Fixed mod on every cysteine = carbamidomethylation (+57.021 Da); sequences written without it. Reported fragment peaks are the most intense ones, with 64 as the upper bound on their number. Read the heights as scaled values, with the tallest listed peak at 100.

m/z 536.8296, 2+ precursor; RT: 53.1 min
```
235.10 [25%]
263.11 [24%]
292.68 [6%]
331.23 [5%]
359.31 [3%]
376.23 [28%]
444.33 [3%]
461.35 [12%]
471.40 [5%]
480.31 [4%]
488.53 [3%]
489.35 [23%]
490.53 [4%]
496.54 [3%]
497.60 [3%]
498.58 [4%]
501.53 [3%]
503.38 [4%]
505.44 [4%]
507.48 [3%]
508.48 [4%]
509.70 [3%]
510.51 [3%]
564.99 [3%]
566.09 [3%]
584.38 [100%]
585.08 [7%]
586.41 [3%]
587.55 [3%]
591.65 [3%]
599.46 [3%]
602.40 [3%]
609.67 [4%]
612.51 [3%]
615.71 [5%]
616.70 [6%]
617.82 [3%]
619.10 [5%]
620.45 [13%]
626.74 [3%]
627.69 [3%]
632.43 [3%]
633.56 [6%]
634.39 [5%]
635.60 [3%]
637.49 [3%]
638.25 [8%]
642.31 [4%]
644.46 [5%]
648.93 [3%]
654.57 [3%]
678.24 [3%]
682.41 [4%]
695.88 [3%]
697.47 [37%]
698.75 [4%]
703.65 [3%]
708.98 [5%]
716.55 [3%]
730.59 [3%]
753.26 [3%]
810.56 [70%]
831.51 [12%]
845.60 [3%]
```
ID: YVILPQALR, 50% or YVLLPQALR, 50%
Observed mass: 1071.645 Da
Peak assignments, assuming the first:
- a2+, 235.10
- b2+, 263.11
- y3+, 359.31
- b3+, 376.23
- a4+, 461.35
- b4-H2O+, 471.40
- b4+, 489.35
- b4+ 13C, 490.53
- y5+, 584.38
- b5+, 586.41
- y6+, 697.47
- y7+, 810.56

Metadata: For digestion, trypsin was used. Fragment tolerance: 0.5 m/z.